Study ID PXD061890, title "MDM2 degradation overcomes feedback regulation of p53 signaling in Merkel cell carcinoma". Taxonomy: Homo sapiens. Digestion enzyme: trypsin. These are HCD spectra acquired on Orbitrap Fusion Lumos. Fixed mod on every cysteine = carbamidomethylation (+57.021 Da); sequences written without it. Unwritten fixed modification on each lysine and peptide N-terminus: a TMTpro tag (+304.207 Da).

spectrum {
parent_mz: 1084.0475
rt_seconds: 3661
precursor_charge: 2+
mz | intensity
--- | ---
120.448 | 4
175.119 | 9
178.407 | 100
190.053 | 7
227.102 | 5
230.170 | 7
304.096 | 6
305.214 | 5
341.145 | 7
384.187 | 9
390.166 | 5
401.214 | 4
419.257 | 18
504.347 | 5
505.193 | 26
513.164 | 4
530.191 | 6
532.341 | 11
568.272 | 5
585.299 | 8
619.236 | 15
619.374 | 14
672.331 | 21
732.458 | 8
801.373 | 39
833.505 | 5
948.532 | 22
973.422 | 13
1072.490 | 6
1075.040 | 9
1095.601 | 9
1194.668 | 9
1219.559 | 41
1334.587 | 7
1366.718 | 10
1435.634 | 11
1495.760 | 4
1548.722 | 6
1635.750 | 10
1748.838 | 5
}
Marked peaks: y(1) = 175.12, y(3) = 401.21, y(5) = 585.30, y(6) = 672.33, y(7) = 801.37, y(9) = 973.42, y(10) = 1072.49, y(11) = 1219.56, y(12) = 1334.59, y(13) = 1435.63, y(14) = 1548.72, y(15) = 1635.75, y(16) = 1748.84, b(1) = 419.26, b(2) = 532.34, b(3) = 619.37, b(4) = 732.46, b(5) = 833.51, b(6) = 948.53, b(7) = 1095.60, b(8) = 1194.67, b(10) = 1366.72, b(11) = 1495.76, y(3)-17 = 384.19, y(5)-17 = 568.27, a(2) = 504.35, p-18^2+ = 1075.04, internal PE = 227.10, cleaved tag = 305.21
Peptide call: NLSLTDFVGDESPSPER
Match confidence: near certain
Modified residues: only the fixed ones | Calculated mass: 2166.0765 Da | Share of listed intensity explained: 64% | Bond coverage: 13 of 16 | Observed mass: 2166.080 Da | Order taken from the database: G9-D10, P13-S14, P15-E16